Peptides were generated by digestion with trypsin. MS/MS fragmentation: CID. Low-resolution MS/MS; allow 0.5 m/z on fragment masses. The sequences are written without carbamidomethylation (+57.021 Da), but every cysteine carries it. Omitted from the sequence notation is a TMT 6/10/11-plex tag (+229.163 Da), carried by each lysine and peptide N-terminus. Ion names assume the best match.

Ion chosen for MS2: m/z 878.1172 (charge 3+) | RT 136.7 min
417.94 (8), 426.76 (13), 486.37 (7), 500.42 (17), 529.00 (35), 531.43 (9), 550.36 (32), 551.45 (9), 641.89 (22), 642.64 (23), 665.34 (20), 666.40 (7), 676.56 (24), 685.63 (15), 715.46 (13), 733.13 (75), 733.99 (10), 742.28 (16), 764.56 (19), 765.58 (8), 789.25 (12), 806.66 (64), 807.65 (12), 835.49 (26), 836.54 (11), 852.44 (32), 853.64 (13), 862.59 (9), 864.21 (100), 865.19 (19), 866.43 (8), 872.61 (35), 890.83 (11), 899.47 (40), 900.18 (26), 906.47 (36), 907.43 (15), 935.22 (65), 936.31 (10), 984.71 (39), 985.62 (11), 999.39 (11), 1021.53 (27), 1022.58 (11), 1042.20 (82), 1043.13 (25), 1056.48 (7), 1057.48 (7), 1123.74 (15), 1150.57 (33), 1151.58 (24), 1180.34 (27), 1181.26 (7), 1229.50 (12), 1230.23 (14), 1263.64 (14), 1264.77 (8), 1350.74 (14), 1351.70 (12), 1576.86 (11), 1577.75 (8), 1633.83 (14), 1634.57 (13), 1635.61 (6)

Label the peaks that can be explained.
ion	m/z
y(4)	550.36
y(5) +D	665.34
y(6) +V	764.56
y(7) +A	835.49
y(8) +A	906.47
y(9) +D	1021.53
y(10) +E	1150.57
y(11) +L	1263.64
y(12) +S	1350.74
y(14) +PE	1576.86
y(14)(2+)	789.25
y(15) +G	1633.83
b(3) +TLS	531.43
b(5) +PS	715.46
b(6) +H	852.44
b(6)(2+)	426.76
b(7)(2+) +F	500.42
b(8) +G	1056.48
b(8)(2+)	529.00
b(10)(2+) +PE	641.89
b(11)(2+) +S	685.63
b(12)(2+) +L	742.28
b(13)(2+) +E	806.66
b(14)(2+) +D	864.21
b(15)(2+) +A	899.47
b(16)(2+) +A	935.22
b(17)(2+) +V	984.71
b(18)(2+) +D	1042.20
b(19)(2+) +Y	1123.74
b(20)(2+) +I	1180.34
b(21)(2+) +V	1229.50
b(12)-H2O(2+)	733.13
y(4) M+1	551.45
y(5) M+1	666.40
y(6) M+1	765.58
y(7) M+1	836.54
y(8) M+1	907.43
y(9) M+1	1022.58
y(11) M+1	1264.77
y(14) M+1	1577.75

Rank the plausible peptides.
1. TLSPSHFGPESLEDAAVDYIVR [secure]

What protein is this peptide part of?
Mitochondria-eating protein (SPATA18, A0A671YB77), residues 317 to 338.

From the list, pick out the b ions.
b3, b5, b6, b7, b8, b10, b11, b12, b13, b14, b15, b16, b17, b18, b19, b20 and b21.